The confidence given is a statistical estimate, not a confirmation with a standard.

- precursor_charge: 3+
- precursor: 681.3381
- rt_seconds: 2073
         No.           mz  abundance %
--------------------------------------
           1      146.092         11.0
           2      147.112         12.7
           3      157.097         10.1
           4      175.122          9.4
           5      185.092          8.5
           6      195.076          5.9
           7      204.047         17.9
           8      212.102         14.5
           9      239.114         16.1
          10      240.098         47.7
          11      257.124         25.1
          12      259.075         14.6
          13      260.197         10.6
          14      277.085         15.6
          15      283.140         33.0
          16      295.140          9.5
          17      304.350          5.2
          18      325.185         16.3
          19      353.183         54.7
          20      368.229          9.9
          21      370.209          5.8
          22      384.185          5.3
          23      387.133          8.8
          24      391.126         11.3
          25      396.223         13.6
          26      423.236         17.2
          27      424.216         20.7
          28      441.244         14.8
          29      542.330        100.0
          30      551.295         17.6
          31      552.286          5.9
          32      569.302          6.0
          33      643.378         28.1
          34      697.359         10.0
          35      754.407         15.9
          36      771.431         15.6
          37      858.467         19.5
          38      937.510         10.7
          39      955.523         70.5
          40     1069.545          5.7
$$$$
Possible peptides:
1. QQLAQQM[Oxidation]ENPSQTPGQIK, probability 99%
Mods: oxidation on M7 | Molecular formula: C84H140N26O31S | Precursor mass error: +1.3 ppm | Intensity explained: 86% | Species: Anopheles gambiae | Residues whose order the peaks leave open: M7-N9, P14-Q16
Annotation: 147.112 = y1, 157.097 = int. PS-CO, 185.092 = int. PS, 212.102 = int. NP, 239.114 = b2-H2O, 240.098 = b2-NH3, 257.124 = b2, 259.075 = int. M[Oxidation]E-H2O, 260.197 = y2, 277.085 = int. M[Oxidation]E, 283.140 = int. PGQ, 353.183 = b3-NH3, 370.209 = b3, 384.185 = int. QTPG, 391.126 = int. M[Oxidation]EN, 396.223 = int. PGQI, 423.236 = b4-H2O, 424.216 = b4-NH3, 441.244 = b4, 542.330 = y5, 551.295 = b5-H2O, 569.302 = b5, 643.378 = y6, 697.359 = b6, 754.407 = y7-NH3, 771.431 = y7, 858.467 = y8, 937.510 = y9-H2O, 955.523 = y9

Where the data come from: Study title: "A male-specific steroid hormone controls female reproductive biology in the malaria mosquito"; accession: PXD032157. Organism(s): Anopheles gambiae str. PEST. Sample details: material: female atrium (lower reproductive tract); treatment: mated to unlabelled male; time: 24 hours post-mating; extract: pellet (insoluble fraction). Proteins were proteolysed with trypsin. The peptide ions were fragmented by HCD; the mass spectrometer was Q Exactive HF.